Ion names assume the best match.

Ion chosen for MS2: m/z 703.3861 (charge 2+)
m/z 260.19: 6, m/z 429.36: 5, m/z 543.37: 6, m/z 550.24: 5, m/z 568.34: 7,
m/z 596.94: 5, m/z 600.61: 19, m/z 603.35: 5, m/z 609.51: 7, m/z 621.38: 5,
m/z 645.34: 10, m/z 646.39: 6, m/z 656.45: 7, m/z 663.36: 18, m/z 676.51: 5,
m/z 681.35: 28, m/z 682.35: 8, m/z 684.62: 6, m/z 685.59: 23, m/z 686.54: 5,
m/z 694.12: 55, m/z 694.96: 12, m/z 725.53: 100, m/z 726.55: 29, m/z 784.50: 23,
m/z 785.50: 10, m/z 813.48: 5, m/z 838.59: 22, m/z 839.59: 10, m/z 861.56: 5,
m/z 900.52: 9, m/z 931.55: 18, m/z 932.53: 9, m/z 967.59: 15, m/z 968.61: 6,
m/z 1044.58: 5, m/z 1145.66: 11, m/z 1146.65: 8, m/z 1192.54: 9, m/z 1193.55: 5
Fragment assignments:
* 550.24 = b5-H2O
* 568.34 = b5
* 600.61 = y10-H2O++
* 609.51 = y10++
* 663.36 = b6-H2O
* 681.35 = b6
* 682.35 = b6 M+1
* 694.12 = parent-H2O++
* 725.53 = y6
* 726.55 = y6 M+1
* 838.59 = y7
* 839.59 = y7 M+1
* 967.59 = y8
* 968.61 = y8 M+1
Possible peptides:
  TSSYEIPNLILR	90%
Mods: none | Calculated mass: 1404.7613 Da | Precursor mass error: -2.6 ppm | Backbone bonds with an ion: 4 of 11 | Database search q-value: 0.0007 | Source protein: Protein-glutamine gamma-glutamyltransferase K (CGI_10024965, K1QSW2) | Position in protein: 8-19 | Taxon: Magallana gigas | Observed mass: 1404.758 Da | Residues whose order the peaks leave open: T1-S2, S3-Y4, P7-R12

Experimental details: Material from Magallana gigas was analysed. For digestion, trypsin was used. Fragments were measured at unit resolution, so match them within 0.5 m/z.